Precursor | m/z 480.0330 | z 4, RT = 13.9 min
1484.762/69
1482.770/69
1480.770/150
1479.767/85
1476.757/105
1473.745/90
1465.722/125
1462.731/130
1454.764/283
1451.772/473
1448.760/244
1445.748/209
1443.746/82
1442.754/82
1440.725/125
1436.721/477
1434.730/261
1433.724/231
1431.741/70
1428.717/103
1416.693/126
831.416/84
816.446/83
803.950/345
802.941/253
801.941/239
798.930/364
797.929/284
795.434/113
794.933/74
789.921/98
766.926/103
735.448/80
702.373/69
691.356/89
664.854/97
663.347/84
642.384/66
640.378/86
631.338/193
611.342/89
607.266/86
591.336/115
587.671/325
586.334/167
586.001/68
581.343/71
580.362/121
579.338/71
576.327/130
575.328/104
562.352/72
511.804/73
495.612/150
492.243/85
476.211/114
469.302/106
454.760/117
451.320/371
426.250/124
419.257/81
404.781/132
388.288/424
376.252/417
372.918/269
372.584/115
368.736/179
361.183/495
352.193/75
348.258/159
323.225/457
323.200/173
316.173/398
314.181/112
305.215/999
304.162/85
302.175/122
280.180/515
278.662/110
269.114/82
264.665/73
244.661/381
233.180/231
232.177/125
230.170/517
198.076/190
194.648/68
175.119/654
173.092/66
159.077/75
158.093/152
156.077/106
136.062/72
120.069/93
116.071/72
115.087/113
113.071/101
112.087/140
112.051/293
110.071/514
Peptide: (tmtpro)-AK(tmtpro)EEDREK(tmtpro) - 0.90
Mods: a TMTpro tag on the N-terminus, a TMTpro tag on K2 and a TMTpro tag on K8
Molecular formula: C64[13C]21H144N16[15N]6O26
Calculated mass: 1916.1149 Da
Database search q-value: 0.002
Marked peaks: 451.320 y1; 580.362 y2; 368.736 y3++; 426.250 y4++; 376.252 b1; 404.781 b2++; 469.302 b3++; 591.336 b5++; 562.352 y2-H2O; 348.258 a1; 112.087 immonium R-NH3; 305.215 whole tag

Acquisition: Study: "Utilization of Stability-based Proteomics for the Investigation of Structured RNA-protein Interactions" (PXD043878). Species: Homo sapiens. Conditions of this sample: strain: LNCaP; material: nuclear lysate. Digested with trypsin. The fragmentation method was HCD, and the measurements were made on Orbitrap Exploris 480.